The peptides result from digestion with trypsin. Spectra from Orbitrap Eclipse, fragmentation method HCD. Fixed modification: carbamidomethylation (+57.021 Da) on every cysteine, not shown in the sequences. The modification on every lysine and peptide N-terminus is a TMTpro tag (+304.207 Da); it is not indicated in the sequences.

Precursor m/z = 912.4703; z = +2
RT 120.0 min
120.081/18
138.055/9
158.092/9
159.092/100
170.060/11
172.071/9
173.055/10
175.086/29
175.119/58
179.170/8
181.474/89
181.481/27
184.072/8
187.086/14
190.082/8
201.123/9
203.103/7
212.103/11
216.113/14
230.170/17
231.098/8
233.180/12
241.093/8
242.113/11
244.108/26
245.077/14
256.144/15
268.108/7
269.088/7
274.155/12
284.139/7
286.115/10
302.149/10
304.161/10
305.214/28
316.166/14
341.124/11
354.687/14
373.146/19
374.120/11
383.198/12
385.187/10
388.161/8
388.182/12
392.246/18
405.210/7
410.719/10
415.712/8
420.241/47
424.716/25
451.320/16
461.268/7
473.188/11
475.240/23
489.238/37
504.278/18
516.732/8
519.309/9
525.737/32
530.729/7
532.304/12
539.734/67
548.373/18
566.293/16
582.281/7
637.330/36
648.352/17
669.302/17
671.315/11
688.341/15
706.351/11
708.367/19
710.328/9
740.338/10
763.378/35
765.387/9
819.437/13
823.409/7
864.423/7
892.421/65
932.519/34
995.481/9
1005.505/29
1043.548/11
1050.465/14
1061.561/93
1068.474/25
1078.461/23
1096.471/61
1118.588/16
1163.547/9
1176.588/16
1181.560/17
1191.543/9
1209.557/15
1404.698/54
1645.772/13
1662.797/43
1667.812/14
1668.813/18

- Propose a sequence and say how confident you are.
  DVEDEILW[Oxidation]VTER - 0.90

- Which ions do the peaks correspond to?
  175.119 y1, 304.161 y2, 405.210 y3, 504.278 y4, 706.351 y5, 819.437 y6, 932.519 y7, 1061.561 y8, 1176.588 y9, 1404.698 y11, 420.241 b1, 519.309 b2, 648.352 b3, 763.378 b4, 892.421 b5, 1005.505 b6, 1118.588 b7, 158.092 y1-NH3, 388.182 y3-NH3, 688.341 y5-H2O, 1043.548 y8-H2O, 392.246 a1, 864.423 a5, 374.120 internal EDE, 473.188 internal VEDE, 159.092 imm(W), 305.214 intact tag

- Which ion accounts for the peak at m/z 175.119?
  Ion: y1. m/z: 175.119. Corresponds to the last residue (R), charge 1+.

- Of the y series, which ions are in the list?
  y1, y2, y3, y4, y5, y6, y7, y8, y9 and y11.

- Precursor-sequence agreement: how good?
  Calc. m/z 912.4710, error -0.7 ppm.

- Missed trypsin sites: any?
  The peptide contains none.